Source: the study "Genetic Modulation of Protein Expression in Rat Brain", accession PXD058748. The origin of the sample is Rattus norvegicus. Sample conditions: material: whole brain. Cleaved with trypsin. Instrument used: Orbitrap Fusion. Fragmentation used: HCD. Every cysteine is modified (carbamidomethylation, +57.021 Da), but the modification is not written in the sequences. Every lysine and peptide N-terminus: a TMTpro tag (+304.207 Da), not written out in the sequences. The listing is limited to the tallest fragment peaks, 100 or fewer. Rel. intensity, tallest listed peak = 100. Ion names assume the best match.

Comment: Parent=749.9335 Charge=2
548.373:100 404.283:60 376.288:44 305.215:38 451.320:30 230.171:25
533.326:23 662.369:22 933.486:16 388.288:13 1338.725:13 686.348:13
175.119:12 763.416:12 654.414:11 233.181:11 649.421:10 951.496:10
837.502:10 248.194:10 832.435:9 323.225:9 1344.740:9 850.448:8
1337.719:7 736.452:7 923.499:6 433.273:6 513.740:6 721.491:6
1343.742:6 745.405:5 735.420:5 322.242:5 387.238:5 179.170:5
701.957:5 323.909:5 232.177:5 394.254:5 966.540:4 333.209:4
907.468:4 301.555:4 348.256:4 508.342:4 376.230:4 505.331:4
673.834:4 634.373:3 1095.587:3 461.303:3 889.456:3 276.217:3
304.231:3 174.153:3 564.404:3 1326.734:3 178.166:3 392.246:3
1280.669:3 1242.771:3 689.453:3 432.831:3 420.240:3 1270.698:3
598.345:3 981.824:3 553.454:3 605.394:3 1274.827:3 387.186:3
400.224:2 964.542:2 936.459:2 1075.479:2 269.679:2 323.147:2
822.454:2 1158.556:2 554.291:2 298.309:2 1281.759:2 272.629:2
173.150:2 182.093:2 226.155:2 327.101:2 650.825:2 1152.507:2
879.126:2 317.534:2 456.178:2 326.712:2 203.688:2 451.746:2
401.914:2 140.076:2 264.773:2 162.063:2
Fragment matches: 451.320 = y1 +K, 548.373 = y2 +P, 649.421 = y3 +T, 736.452 = y4 +S, 837.502 = y5 +T, 966.540 = y6 +E, 1095.587 = y7 +E, 404.283 = b1 +V, 533.326 = b2 +E, 662.369 = b3 +E, 763.416 = b4 +T, 850.448 = b5 +S, 951.496 = b6 +T, 745.405 = b4-H2O, 832.435 = b5-H2O, 933.486 = b6-H2O, 376.288 = a1, 505.331 = a2, 634.373 = a3, 735.420 = a4, 822.454 = a5, 923.499 = a6, 387.186 = internal TSTP, 305.215 = tag ion
Peptide call: VEETSTPK - high, 99%
Molecular formula: C53[13C]14H113N11[15N]4O22
Precursor mass error: -0.7 ppm
Bond coverage: 7 of 7
Protein match: Atrophin-1 (Atn1, P54258)
Protein positions: 59-66
Species: Rattus norvegicus
Precursor neutral mass: 1497.852 Da
Order not fixed by the main ion series: none